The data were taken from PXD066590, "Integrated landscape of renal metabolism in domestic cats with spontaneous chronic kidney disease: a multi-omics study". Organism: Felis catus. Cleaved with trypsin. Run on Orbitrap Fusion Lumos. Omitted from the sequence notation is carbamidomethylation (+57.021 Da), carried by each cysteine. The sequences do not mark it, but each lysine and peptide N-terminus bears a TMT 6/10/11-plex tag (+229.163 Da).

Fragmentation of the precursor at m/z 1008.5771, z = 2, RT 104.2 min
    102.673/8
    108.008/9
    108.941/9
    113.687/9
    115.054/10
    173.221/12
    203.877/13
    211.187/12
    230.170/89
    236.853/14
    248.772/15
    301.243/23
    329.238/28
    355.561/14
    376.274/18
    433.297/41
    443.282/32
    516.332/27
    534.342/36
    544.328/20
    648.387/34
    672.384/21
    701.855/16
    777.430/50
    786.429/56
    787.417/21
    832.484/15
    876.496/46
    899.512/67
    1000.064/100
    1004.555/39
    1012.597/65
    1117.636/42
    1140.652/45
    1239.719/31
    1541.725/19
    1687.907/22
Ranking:
1. VNTQNLLQVENTGK	firm, 99%
Mods: only the fixed ones
Explained intensity: 83%
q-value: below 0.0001
Protein: Phenazine biosynthesis like protein domain containing (PBLD, A0ABI7ZBV2)
Residues: 179-192
Protein's organism: Felis catus
Measured neutral mass: 2015.140 Da
Stretches of unproven order: none
Ions assigned:
    102.673/8 ?
    108.008/9 ?
    108.941/9 ?
    113.687/9 ?
    115.054/10 ?
    173.221/12 ?
    203.877/13 ?
    211.187/12 ?
    230.170/89 intact tag
    236.853/14 ?
    248.772/15 ?
    301.243/23 a1
    329.238/28 b1
    355.561/14 ?
    376.274/18 y1
    433.297/41 y2
    443.282/32 b2
    516.332/27 a3
    534.342/36 y3
    544.328/20 b3
    648.387/34 y4
    672.384/21 b4
    701.855/16 ?
    777.430/50 y5
    786.429/56 b5
    787.417/21 ?
    832.484/15 ?
    876.496/46 y6
    899.512/67 b6
    1000.064/100 parent-NH3++
    1004.555/39 y7
    1012.597/65 b7
    1117.636/42 y8
    1140.652/45 b8
    1239.719/31 b9
    1541.725/19 ?
    1687.907/22 y13